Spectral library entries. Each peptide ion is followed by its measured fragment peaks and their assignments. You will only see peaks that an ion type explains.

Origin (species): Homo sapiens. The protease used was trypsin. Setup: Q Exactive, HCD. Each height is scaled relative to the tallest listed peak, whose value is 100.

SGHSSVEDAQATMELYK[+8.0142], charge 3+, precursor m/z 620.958
101.071 100 imm. Q
102.055 28 imm. E
110.072 50 imm. H
136.076 47 imm. Y
137.116 42 y1-H2O
155.127 35 y1
282.119 16 b3
318.190 30 y2
400.165 17 b8++
431.272 15 y3
537.239 19 b6-H2O
555.251 18 b6
792.404 23 y6
799.320 36 b8
863.442 30 y7
973.483 16 y8-H2O
974.474 17 y8-NH3
Probability: 99%

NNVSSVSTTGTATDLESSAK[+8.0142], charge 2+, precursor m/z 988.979
137.116 5 y1-H2O
155.127 7 y1
201.098 5 a2
212.067 19 b2-NH3
214.118 6 int. NV
229.093 100 b2
300.165 8 a3
311.134 17 b3-NH3
328.161 64 b3
397.183 9 b4-H2O
398.166 6 b4-NH3
400.227 15 y4
415.191 8 b4
484.217 8 b5-H2O
529.273 9 y5
583.277 6 b6-H2O
601.296 5 b6
642.353 15 y6
757.377 8 y7
929.464 9 y9
1030.504 6 y10
1087.529 26 y11
1188.577 18 y12
1289.634 12 y13
1376.658 34 y14
1649.786 11 y17
Probability: 99%